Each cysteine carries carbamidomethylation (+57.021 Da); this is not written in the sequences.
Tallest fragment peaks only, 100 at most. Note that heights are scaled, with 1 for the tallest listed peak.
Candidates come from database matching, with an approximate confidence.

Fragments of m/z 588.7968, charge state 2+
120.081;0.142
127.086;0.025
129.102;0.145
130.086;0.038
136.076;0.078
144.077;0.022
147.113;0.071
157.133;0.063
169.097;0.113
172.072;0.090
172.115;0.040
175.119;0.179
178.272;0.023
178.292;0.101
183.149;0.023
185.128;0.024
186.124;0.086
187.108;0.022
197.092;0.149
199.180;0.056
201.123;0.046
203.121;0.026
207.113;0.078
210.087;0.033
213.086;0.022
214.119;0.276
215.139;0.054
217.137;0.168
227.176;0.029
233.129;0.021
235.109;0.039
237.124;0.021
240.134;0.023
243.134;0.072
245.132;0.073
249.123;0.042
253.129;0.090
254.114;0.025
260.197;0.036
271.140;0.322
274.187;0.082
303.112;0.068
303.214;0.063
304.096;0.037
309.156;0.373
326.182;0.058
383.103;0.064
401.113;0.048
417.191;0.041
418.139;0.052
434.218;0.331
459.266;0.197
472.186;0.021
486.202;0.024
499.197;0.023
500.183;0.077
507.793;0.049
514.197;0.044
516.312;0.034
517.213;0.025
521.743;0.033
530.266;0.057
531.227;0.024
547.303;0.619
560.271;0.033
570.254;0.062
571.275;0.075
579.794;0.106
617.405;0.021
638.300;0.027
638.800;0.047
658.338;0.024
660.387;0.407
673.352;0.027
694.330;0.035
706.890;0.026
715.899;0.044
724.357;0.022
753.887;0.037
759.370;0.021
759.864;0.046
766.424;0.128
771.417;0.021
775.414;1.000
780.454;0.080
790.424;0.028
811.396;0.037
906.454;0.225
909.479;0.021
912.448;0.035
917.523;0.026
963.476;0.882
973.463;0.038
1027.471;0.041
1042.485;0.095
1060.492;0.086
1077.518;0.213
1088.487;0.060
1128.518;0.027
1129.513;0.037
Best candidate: VNGMDILCVR (confident, 99%)
Modifications: only the fixed ones
Formula: C48H85N15O15S2
Calculated mass: 1175.5791 Da
Intensity explained: 59%
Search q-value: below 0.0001
Organism: Mus musculus
Neutral mass: 1175.579 Da
Residues whose order the peaks leave open: none
Ion assignments:
ion	m/z
NG-CO internal	144.08
NG internal	172.07
y1	175.12
a2	186.12
b2-NH3	197.09
IL-CO internal	199.18
b2	214.12
IL internal	227.18
b3-H2O	253.13
b3-NH3	254.11
b3	271.14
y2	274.19
NGM internal	303.11
GMD internal	304.10
y3-NH3	417.19
NGMD internal	418.14
y3	434.22
b5-H2O	499.20
b5-NH3	500.18
b5	517.21
y4	547.30
precursor-H2O^2	579.79
y5	660.39
y6	775.41
y7	906.45
y8	963.48
y9-NH3	1060.49
y9	1077.52
Probably co-isolated: MLLEFTDTSYEEKR, charge 3, m/z 587.95; its peaks: b2 245.13, y2 303.21, y6 811.40, y7 912.45, y8 1027.47, y9 1128.52

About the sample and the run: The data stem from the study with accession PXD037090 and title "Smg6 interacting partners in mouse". In terms of species, the sample is from Mus musculus. Recorded for this sample: material: chromatoid body from testis; genotype: control (Smg6 floxed, Ngn3-Cre negative); extract: DDX4 immunoprecipitation (chromatoid body isolation). Proteins were subjected to digestion with trypsin. For these measurements the instrument was LTQ Orbitrap Elite and fragmentation was done by HCD.